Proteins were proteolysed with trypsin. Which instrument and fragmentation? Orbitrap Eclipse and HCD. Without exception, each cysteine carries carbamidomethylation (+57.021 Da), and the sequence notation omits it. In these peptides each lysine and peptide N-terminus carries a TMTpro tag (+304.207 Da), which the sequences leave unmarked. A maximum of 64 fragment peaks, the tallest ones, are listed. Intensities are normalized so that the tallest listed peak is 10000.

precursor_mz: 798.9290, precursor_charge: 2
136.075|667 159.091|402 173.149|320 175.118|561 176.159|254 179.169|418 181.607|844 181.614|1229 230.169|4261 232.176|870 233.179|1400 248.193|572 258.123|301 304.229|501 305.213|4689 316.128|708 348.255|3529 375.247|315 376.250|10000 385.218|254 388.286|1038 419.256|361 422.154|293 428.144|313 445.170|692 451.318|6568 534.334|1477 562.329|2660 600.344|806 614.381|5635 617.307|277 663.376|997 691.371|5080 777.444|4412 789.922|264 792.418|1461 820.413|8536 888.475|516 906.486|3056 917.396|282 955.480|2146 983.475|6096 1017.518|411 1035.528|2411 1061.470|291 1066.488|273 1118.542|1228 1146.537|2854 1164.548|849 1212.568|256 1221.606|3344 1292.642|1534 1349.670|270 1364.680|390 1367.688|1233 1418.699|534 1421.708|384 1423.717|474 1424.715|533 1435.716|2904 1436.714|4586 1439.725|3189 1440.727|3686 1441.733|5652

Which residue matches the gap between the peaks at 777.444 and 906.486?
They sit 129.042 apart, and that matches glutamate (E) (residue mass 129.043).

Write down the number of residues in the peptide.
7 residues long.

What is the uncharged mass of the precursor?
First m/z − 1.00728, then × 2: 1595.843 Da.

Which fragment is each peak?
136.075 immonium Y; 159.091 immonium W; 305.213 cleaved tag; 316.128 WE internal; 348.255 a1; 376.250 b1; 422.154 EEY internal; 445.170 WEE internal; 451.318 y1; 534.334 a2; 562.329 b2; 614.381 y2; 663.376 a3; 691.371 b3; 777.444 y3; 789.922 parent-H2O 2+; 792.418 a4; 820.413 b4; 888.475 y4-H2O; 906.486 y4; 955.480 a5; 983.475 b5; 1017.518 y5-H2O; 1035.528 y5; 1118.542 a6; 1146.537 b6; 1221.606 y6

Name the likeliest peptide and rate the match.
AWEEYYK, near certain, 99%

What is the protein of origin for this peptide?
Far upstream element-binding protein 1 (FUBP1, Q96AE4), residues 585 to 591; the same sequence is also encoded elsewhere (other genes: 1).

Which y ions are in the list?
y1, y2, y3, y4, y5 and y6.

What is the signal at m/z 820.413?
The peak at m/z 820.413 is the ion b4, which here means the first 4 residues (AWEE), charge 1+.

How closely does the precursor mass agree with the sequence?
The computed m/z is 798.9313; the error is therefore -2.9 ppm.